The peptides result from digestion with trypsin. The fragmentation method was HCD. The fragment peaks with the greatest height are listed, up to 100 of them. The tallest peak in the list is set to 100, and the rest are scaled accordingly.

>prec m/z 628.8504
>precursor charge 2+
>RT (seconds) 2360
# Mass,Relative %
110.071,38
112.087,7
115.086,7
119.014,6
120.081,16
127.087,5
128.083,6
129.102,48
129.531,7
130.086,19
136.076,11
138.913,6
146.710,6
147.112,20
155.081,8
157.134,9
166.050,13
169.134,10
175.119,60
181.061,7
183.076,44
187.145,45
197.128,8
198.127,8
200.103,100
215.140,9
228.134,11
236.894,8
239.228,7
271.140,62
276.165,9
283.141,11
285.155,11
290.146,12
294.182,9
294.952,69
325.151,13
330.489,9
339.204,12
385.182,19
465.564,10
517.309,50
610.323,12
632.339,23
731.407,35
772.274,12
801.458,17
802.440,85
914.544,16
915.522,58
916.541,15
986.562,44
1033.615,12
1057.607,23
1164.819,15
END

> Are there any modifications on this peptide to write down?
Yes, the peptide bears deamidation on N8.

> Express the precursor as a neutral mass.
1255.686 Da, calculated as (m/z − 1.00728) × 2.

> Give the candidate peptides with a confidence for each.
AQAALAVN(+0.98)ISAAR
Probability correct: 99%
Other possibilities: n/a

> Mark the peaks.
112.09  imm. R-NH3
175.12  y1
183.08  b2-NH3
200.10  b2
271.14  b3
325.15  b4-NH3
517.31  y5
632.34  y6
731.41  y7
802.44  y8
915.52  y9
986.56  y10
1057.61  y11

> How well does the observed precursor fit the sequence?
The calculated m/z is 628.8515, so the error is -1.8 ppm.